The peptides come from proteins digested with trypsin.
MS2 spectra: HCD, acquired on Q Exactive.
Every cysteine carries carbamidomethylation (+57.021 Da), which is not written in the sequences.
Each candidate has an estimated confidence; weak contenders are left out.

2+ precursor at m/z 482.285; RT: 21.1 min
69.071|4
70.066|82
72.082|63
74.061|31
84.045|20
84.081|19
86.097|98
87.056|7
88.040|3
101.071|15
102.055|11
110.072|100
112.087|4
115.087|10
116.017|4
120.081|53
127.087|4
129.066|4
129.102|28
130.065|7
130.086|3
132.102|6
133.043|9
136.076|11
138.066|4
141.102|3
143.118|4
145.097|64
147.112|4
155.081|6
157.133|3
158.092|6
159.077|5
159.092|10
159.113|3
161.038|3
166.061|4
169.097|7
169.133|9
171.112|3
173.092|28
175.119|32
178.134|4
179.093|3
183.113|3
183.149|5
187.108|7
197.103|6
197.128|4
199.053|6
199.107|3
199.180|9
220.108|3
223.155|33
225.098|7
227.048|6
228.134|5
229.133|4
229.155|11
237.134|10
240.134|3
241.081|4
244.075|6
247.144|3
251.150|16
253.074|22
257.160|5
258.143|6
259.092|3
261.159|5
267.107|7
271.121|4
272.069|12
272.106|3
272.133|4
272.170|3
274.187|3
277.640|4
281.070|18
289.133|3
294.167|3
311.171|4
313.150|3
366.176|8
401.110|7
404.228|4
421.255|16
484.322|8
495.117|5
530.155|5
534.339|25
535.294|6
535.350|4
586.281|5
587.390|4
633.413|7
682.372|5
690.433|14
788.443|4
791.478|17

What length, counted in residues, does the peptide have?
9 residues long.

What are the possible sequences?
TATGVLFVR [very high]

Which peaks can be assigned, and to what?
m/z 175.119: y1
m/z 274.187: y2
m/z 421.255: y3
m/z 534.339: y4
m/z 633.413: y5
m/z 690.433: y6
m/z 791.478: y7
m/z 173.092: b2
m/z 158.092: y1-NH3
m/z 257.160: y2-NH3
m/z 404.228: y3-NH3
m/z 155.081: b2-H2O
m/z 313.150: b4-H2O
m/z 74.061: a1
m/z 145.097: a2
m/z 240.134: int. TGV-H2O
m/z 258.143: int. TGV
m/z 72.082: Imm-V
m/z 86.097: Imm-L/I
m/z 112.087: Imm-R-NH3
m/z 120.081: Imm-F